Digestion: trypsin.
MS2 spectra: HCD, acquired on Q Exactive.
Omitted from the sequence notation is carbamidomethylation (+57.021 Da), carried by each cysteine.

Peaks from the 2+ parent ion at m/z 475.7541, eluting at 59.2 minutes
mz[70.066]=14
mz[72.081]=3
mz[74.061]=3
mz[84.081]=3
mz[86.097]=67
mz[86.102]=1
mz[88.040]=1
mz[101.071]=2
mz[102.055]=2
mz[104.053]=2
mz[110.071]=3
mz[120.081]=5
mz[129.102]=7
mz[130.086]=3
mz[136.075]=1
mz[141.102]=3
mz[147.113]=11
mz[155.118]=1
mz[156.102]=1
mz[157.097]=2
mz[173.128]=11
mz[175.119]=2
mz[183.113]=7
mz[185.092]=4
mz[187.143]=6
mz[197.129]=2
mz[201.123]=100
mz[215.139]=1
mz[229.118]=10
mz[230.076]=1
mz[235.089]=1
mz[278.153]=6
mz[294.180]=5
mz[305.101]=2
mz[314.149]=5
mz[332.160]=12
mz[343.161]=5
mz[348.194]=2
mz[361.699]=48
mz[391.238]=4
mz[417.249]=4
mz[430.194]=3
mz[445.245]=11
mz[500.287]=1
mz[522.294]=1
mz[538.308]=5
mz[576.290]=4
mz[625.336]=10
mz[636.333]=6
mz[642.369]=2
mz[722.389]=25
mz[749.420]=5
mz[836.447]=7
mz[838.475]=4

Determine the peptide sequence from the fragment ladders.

Given a precursor m/z of 475.7541 and a charge of 2+, the neutral mass equals 949.494 Da.

y series, C-terminal end first, starting from the mass of water plus a proton (19.018):
y1 147.113: +128.095 = K
y2 278.153: +131.040 = M
y3 391.238: +113.085 = L/I
y4 538.308: +147.070 = F
y5 625.336: +87.028 = S
y6 722.389: +97.053 = P
Delta mass, final y ion to intact peptide (MH+): 228.11 = perhaps D + L/I, or E + V, or M + P (order unknown)

These steps get as far as {228.11}PSFLMK, leaving the gaps open. L = Leu or Ile.

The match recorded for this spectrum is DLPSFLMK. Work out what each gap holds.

228.11: DL, 228.111 by calculation
The whole peptide comes to 949.494 Da, against 949.494 measured.

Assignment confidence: 99%
Assignments:
201.123	a2+
86.097	imm L/I
361.699	y6++
722.389	y6+
70.066	imm P
332.160	int. PSF
147.113	y1+
445.245	int. LPSF
625.336	y5+
229.118	b2+
129.102	y1-H2O+
278.153	y2+
120.081	imm F
538.308	y4+
314.149	int. PSF-H2O
391.238	y3+
185.092	int. PS
130.086	y1-NH3+
84.081	imm K-NH3
157.097	int. PS-CO
104.053	imm M
348.194	int. SFL
88.040	a1+
Likely interfering peptide: LSINDIFK (2+), giving y2+ 294.180, y4+ 522.294, y5+ 636.333, y6+ 749.420, y7+ 836.447